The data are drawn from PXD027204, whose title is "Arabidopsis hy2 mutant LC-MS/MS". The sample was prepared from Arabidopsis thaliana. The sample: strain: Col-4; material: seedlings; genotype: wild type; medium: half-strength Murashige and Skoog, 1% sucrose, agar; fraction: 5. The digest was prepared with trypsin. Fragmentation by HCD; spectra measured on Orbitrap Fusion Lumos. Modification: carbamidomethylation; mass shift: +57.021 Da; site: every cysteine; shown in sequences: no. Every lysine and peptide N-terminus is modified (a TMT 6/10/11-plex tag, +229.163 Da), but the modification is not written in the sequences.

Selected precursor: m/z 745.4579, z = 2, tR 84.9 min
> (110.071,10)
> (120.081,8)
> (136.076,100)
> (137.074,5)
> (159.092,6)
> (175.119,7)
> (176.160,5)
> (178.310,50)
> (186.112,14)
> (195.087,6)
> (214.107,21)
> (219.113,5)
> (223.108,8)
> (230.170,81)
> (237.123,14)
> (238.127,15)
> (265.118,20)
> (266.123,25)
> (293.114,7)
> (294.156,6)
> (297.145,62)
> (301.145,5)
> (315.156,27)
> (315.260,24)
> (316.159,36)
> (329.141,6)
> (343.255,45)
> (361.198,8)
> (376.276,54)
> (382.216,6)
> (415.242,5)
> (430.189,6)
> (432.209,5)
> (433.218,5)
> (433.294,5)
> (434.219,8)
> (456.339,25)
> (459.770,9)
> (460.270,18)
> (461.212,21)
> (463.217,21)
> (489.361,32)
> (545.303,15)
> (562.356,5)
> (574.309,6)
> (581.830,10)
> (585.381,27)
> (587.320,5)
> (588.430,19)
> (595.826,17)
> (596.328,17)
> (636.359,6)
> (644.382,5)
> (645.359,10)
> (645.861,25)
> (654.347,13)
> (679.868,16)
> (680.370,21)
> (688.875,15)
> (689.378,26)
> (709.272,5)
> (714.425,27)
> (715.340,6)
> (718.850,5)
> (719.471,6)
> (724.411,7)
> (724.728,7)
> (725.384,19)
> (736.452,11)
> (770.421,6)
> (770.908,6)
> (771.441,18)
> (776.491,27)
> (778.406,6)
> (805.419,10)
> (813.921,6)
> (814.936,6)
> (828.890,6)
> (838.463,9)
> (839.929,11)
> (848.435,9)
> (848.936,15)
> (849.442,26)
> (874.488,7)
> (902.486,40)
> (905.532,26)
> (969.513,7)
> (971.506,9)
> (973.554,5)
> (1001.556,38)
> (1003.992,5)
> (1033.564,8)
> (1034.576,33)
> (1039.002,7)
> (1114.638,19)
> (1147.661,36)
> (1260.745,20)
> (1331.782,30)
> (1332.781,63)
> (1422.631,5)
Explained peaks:
- 376.28: y1 +K
- 489.36: y2 +L
- 588.43: y3 +V
- 719.47: y4 +M
- 776.49: y5 +G
- 905.53: y6 +E
- 1034.58: y7 +E
- 1147.66: y8 +I
- 343.26: b1 +L
- 456.34: b2 +I
- 585.38: b3 +E
- 714.43: b4 +E
- 771.44: b5 +G
- 902.49: b6 +M
- 1001.56: b7 +V
- 1114.64: b8 +L
- 315.26: a1
- 874.49: a6
- 973.55: a7
- 736.45: precursor-H2O^2
- 230.17: cleaved tag
Top candidate: LIEEGMVLK
How sure: 0.99
Lower-ranked matches: none close
PTMs: only the fixed ones | Error: +1.4 ppm | Intensity explained: 35% | Cleavages seen: 8 of 8 | Neutral mass: 1488.901 Da | Order not fixed by the main ion series: none